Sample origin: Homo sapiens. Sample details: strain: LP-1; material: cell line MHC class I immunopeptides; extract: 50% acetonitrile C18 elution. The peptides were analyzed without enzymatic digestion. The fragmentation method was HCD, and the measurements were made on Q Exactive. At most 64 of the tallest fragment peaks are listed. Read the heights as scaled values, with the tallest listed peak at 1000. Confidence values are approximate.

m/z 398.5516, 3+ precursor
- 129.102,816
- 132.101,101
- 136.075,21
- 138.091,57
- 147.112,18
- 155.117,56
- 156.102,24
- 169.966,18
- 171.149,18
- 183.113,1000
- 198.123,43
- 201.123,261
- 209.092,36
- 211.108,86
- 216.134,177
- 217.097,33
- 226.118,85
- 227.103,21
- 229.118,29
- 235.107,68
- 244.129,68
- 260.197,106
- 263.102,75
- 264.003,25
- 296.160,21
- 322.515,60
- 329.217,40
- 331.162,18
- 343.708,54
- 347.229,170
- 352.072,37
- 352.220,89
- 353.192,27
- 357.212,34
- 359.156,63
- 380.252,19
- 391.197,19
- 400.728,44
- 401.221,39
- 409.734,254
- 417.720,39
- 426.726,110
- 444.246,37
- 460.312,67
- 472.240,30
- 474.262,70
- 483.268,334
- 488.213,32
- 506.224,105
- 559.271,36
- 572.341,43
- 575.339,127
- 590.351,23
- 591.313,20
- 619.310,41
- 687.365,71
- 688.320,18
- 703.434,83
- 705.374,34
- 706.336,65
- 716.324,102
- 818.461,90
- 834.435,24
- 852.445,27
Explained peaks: y1 132.101, y2 260.197, y3 347.229, y4 460.312, y5 575.339, y6 703.434, y6^2 352.220, y7 818.461, y7^2 409.734, y8^2 483.268, y8^3 322.515, b2 229.118, b5 619.310, y3-H2O 329.217, y6-NH3^2 343.708, y7-H2O^2 400.728, y7-NH3^2 401.221, y8-H2O^2 474.262, b2-H2O 211.108, b6-H2O 716.324, b6-NH3^2 359.156, a2 201.123, a5 591.313, int KDL 357.212, int FDK 391.197, int KDLS 444.246, int DKDL 472.240, int FDKD 506.224
Match: EVFDKDLSKL
Match probability: 99%
Chemical formula: C54H88N12O18; Calculated monoisotopic mass: 1192.6340 Da; Mass error: -0.8 ppm; Matched intensity: 44%; Bond coverage: 8 of 9; Measured neutral mass: 1192.633 Da; Residues whose order the peaks leave open: E1-V2